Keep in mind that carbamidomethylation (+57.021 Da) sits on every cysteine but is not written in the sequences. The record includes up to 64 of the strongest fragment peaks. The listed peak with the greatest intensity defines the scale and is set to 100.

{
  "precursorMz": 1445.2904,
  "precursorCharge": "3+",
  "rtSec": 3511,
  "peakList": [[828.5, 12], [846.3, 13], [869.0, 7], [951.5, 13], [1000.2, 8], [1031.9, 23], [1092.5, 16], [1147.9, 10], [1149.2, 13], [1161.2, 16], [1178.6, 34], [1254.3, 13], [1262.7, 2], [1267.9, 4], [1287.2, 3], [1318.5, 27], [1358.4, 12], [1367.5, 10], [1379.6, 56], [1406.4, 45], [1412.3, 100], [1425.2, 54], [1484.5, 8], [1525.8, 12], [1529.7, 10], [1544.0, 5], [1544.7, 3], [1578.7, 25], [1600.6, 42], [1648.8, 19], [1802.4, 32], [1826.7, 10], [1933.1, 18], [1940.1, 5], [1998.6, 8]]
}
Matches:
1. YLPLNTALYEPPLDPELPALDS[+79.9663]DGDS[+79.9663]DDGEDGGGDEKRK [fairly confident, 90%]
Mods: phosphorylation on S22 and phosphorylation on S26 | Molecular formula: C179H275N45O76P2 | Precursor mass error: -0.4 ppm | From protein: PHD finger protein 10 (Phf10, Q9D8M7) | Organism: Mus musculus | Stretches of unproven order: Y1-E10, P11-L13, P15-E16, P18-D21, S22-D25, S26-D27, D28-D31, G32-K39
Fragment annotation:
precursor-H3PO4+++ 1412.3
y26++ 1425.2
b14 1600.6
b10 1178.6
y25-H3PO4++ 1318.5
y29++ 1578.7
y23++ 1254.3
y21++ or y22-H3PO4++ 1149.2
y8 846.3
y25-H2O++ or y38-H3PO4+++ 1358.4
y25++ 1367.5
y29-H3PO4++ 1529.7
b16 1826.7
y18++ 1000.2
y18 1998.6
b17 1940.1
y14 1544.7
y12 1262.7

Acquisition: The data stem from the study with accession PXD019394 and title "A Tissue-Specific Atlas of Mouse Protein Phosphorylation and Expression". Taxonomy: Mus musculus. Enzymatic digestion was performed using trypsin. Setup: LTQ Orbitrap, CID. Expect fragment mass errors of up to 0.5 m/z.